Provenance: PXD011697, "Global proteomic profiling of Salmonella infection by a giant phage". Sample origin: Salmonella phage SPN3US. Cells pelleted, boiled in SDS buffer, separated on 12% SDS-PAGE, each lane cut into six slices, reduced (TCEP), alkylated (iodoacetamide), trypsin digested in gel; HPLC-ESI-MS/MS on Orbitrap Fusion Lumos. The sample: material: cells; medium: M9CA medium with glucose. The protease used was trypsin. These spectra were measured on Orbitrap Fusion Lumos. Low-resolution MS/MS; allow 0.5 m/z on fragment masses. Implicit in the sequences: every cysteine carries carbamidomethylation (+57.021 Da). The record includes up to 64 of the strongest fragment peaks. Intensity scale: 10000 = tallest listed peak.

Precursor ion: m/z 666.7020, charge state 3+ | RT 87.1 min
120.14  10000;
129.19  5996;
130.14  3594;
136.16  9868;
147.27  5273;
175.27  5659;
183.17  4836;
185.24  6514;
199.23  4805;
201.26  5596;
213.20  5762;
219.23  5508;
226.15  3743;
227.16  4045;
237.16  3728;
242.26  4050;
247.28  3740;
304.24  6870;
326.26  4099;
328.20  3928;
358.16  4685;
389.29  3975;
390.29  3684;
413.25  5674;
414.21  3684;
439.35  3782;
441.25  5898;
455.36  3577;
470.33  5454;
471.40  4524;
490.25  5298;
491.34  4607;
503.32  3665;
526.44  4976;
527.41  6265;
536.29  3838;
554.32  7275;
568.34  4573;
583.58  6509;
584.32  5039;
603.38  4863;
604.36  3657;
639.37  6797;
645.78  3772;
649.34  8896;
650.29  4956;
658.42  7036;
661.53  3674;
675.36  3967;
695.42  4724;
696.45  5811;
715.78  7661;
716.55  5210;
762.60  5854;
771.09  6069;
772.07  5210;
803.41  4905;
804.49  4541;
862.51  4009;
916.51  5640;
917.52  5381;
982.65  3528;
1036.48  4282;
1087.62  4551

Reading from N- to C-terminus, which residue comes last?
Lysine, written K.

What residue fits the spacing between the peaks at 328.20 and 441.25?
A gap of 113.05 fits leucine or isoleucine (L/I), residue mass 113.08.

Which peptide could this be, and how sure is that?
{"[-17.0265]-QTDLQTYLAANTPKPLLK": "very strong, 99%"}

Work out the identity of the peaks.
147.27 (y1), 470.33 (y4), 695.42 (y6), 583.58 (y11 2+), 715.78 (y13 2+), 213.20 (b2), 328.20 (b3), 441.25 (b4), 129.19 (y1-H2O), 242.26 (y2-H2O), 185.24 (a2), 136.16 (imm. Y)